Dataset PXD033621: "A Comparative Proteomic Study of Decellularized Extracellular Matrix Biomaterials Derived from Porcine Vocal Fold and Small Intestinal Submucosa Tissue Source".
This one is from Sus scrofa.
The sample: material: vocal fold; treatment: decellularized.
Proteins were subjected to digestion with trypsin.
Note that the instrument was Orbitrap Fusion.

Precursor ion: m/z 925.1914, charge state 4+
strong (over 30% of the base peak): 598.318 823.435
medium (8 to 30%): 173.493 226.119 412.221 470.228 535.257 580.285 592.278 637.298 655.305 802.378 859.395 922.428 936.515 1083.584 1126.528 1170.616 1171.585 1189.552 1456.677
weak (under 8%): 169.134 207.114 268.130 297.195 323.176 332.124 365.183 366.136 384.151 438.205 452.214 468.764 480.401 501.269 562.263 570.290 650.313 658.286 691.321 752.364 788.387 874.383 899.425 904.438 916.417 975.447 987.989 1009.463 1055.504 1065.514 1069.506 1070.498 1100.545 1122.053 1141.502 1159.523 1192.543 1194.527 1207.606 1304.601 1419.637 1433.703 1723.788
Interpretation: TGDAGPVGPP[+15.9949]GPP[+15.9949]GP[+15.9949]PGP[+15.9949]PGPPSGGFDFSFLPQPPQEK, less likely, 10%; or TGDAGPVGPP[+15.9949]GP[+15.9949]PGPP[+15.9949]GP[+15.9949]PGPPSGGFDFSFLPQPPQEK, less likely, 10%; or TGDAGPVGPP[+15.9949]GP[+15.9949]PGP[+15.9949]PGPP[+15.9949]GPPSGGFDFSFLPQPPQEK, less likely, 10%
These differ only in where the modification sits.
Ion assignments, assuming the first: int(PQ) at 226.119, int(GPP[+15.9949]) at 268.130, int(PP[+15.9949]GP) at 365.183, b5-H2O at 384.151, y7^2+ at 412.221, int(PPQE) at 452.214, y8^2+ at 468.764, y4 at 501.269, int(PP[+15.9949]GPP[+15.9949]G) at 535.257, y5 at 598.318, b8-H2O at 637.298, b8 at 655.305, b9 at 752.364, y7 at 823.435, b11 at 922.428, y8 at 936.515, y18^2+ at 987.989, y9 at 1083.584, y10 at 1170.616, b14 at 1189.552, b17 at 1456.677, b20 at 1723.788